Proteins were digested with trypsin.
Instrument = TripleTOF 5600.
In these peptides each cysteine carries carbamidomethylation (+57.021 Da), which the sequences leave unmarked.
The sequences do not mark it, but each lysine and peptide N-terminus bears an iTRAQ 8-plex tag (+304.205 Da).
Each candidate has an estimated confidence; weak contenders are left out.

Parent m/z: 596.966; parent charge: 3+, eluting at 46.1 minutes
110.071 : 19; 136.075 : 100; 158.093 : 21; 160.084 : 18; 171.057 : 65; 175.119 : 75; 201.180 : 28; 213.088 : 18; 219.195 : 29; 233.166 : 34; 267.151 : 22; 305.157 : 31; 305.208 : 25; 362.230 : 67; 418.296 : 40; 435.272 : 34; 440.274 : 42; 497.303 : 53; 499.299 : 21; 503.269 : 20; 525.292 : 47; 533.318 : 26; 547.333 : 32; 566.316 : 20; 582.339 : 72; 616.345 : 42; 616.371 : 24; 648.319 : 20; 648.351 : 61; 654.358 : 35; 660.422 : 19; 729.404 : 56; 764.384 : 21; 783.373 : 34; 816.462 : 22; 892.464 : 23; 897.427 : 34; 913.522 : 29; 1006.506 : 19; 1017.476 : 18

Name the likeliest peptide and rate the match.
- GYEENYFFIFR (secure, 99%)

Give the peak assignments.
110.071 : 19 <n/a>; 136.075 : 100 <immonium Y>; 158.093 : 21 <y(1)-NH3>; 160.084 : 18 <n/a>; 171.057 : 65 <n/a>; 175.119 : 75 <y(1)>; 201.180 : 28 <n/a>; 213.088 : 18 <n/a>; 219.195 : 29 <n/a>; 233.166 : 34 <n/a>; 267.151 : 22 <n/a>; 305.157 : 31 <y(2)-NH3>; 305.208 : 25 <intact tag>; 362.230 : 67 <b(1)>; 418.296 : 40 <n/a>; 435.272 : 34 <y(3)>; 440.274 : 42 <n/a>; 497.303 : 53 <a(2)>; 499.299 : 21 <n/a>; 503.269 : 20 <n/a>; 525.292 : 47 <b(2)>; 533.318 : 26 <n/a>; 547.333 : 32 <n/a>; 566.316 : 20 <n/a>; 582.339 : 72 <y(4)>; 616.345 : 42 <n/a>; 616.371 : 24 <n/a>; 648.319 : 20 <n/a>; 648.351 : 61 <n/a>; 654.358 : 35 <n/a>; 660.422 : 19 <n/a>; 729.404 : 56 <y(5)>; 764.384 : 21 <n/a>; 783.373 : 34 <b(4)>; 816.462 : 22 <n/a>; 892.464 : 23 <y(6)>; 897.427 : 34 <b(5)>; 913.522 : 29 <n/a>; 1006.506 : 19 <y(7)>; 1017.476 : 18 <n/a>

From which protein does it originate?
RNA polymerase II-associated factor 1 homolog (Paf1, Q8K2T8), residues 306 to 316.

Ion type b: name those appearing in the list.
b1, b2, b4 and b5.

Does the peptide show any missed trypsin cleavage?
No.